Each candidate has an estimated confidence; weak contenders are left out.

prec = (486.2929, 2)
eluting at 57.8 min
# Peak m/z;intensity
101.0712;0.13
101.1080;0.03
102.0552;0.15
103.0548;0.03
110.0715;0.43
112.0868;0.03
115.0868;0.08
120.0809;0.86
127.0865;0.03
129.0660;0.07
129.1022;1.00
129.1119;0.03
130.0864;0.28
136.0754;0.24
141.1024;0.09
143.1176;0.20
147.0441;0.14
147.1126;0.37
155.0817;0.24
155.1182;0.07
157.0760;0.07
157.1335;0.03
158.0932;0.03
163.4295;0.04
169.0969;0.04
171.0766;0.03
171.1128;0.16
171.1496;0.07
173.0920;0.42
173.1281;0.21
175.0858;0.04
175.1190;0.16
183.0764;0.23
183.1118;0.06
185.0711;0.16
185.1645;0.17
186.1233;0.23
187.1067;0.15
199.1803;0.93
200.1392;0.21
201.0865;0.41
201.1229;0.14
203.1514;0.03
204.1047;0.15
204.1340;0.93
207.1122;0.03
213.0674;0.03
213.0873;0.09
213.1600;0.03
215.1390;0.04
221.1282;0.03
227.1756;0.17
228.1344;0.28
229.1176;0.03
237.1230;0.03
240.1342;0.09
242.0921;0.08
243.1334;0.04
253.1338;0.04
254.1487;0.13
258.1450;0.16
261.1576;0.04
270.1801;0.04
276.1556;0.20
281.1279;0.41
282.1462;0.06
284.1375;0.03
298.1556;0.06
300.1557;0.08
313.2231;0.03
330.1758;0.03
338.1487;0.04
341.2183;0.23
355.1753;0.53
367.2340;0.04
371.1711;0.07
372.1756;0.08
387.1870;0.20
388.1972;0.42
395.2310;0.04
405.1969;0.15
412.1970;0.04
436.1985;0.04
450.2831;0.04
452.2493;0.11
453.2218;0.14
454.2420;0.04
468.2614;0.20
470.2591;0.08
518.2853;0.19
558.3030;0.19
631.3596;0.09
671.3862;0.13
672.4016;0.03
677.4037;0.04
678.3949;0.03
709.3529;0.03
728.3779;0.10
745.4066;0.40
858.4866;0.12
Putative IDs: {"LINLLEEK": "99%"}
Modified residues: none; Formula: C44H78N10O14; Calculated mass: 970.5699 Da; Mass error: +1.4 ppm; Explained intensity: 32%; Backbone bonds with an ion: 7 of 7; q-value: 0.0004; Species: Sus scrofa; Measured neutral mass: 970.571 Da; Order taken from the database: none
Peak identities: 147.11 -> y1, 276.16 -> y2, 405.20 -> y3, 518.29 -> y4, 631.36 -> y5, 745.41 -> y6, 858.49 -> y7, 227.18 -> b2, 341.22 -> b3, 129.10 -> y1-H2O, 130.09 -> y1-NH3, 258.15 -> y2-H2O, 387.19 -> y3-H2O, 728.38 -> y6-NH3, 199.18 -> a2, 313.22 -> a3, 372.18 -> internal LEE, 470.26 -> internal NLLE, 101.11 -> imm. K, 102.06 -> imm. E

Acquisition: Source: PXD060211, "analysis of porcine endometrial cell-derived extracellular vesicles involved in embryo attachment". The sample analysed here came from Sus scrofa domesticus. The sample: strain: primary endometrial cells; material: extracellular vesicles from cell culture medium; medium: DMEM without fetal bovine serum. enzyme=trypsin. Spectrometer: Q Exactive.